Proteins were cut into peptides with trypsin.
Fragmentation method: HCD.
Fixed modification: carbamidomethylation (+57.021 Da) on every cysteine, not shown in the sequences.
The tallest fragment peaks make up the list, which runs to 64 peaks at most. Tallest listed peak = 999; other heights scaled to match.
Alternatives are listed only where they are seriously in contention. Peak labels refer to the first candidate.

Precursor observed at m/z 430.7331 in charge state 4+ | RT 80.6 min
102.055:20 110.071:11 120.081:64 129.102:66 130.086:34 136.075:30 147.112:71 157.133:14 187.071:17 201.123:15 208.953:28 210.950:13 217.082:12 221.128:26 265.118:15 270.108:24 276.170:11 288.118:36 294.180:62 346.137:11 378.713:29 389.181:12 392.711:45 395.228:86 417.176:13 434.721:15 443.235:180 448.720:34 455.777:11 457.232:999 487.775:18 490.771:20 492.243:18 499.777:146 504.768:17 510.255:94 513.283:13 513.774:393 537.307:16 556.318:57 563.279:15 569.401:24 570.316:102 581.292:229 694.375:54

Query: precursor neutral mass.
1718.903 Da, calculated as (m/z − 1.00728) × 4.

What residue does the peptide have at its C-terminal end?
The residue is lysine (K).

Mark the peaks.
y1 +K = 147.112 | y2 +F = 294.180 | y3 +T = 395.228 | y4 +D = 510.255 | y5 +A = 581.292 | y6 +L = 694.375 | b7 2+ = 392.711 | b8 2+ +E = 457.232 | b9 2+ +I = 513.774 | b10 2+ +L = 570.316 | y1-H2O = 129.102 | y1-NH3 = 130.086 | y2-H2O = 276.170 | y4-H2O = 492.243 | y5-H2O = 563.279 | b8-NH3 2+ = 448.720 | b9-H2O 2+ = 504.768 | internal-AD = 187.071 | internal-DT = 217.082 | internal-ADT-H2O = 270.108 | internal-ADT = 288.118 | Imm-E = 102.055 | Imm-F = 120.081

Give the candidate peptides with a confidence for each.
RTNQRGAEILADTFK, probability 0.99

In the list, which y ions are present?
y1, y2, y3, y4, y5 and y6.

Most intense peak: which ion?
The ion at m/z 457.232 is b8 2+, corresponding to the first 8 residues (RTNQRGAE), charge 2+.

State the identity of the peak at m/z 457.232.
m/z: 457.232 | Ion: b8 2+ | Description: the first 8 residues (RTNQRGAE), charge 2+